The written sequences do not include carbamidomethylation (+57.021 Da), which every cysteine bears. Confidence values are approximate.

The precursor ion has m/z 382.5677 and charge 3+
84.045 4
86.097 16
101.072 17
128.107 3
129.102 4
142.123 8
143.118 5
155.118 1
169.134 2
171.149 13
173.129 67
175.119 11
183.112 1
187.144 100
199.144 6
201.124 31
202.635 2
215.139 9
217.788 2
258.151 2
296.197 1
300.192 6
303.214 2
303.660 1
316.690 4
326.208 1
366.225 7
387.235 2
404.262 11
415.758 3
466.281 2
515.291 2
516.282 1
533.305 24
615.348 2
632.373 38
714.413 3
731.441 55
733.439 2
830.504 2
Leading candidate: TITVVVETKR, very high
Calculated mass: 1144.6816 Da
Error: -0.3 ppm
Explained intensity: 90%
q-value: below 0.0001
Source protein: Small ribosomal subunit protein uS17 (rpsQ, Q8DS22)
Taxon: Streptococcus mutans
Measured neutral mass: 1144.681 Da
Order taken from the database: T1-I2
Labelled peaks: 175.119: y1 +R; 303.214: y2 +K; 404.262: y3 +T; 202.635: y3++; 533.305: y4 +E; 632.373: y5 +V; 316.690: y5++; 731.441: y6 +V; 366.225: y6++; 830.504: y7 +V; 415.758: y7++; 466.281: y8++ +T; 215.139: b2 +TI; 387.235: y3-NH3; 515.291: y4-H2O; 516.282: y4-NH3; 258.151: y4-H2O++; 615.348: y5-NH3; 714.413: y6-NH3; 187.144: a2; 171.149: int. VV-CO; 173.129: int. TV-CO; 183.112: int. TV-H2O; 199.144: int. VV; 201.124: int. TV; 300.192: int. TVV; 84.045: imm E-H2O; 86.097: imm L/I

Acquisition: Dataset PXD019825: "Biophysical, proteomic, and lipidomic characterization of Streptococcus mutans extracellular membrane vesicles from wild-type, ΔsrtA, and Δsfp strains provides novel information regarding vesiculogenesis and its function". Derived from Streptococcus mutans serotype C. Recorded for this sample: material: cytoplasmic membrane; medium: Terleckyj defined medium; genotype: wild type. Enzyme: trypsin. Instrument for these spectra: Q Exactive HF.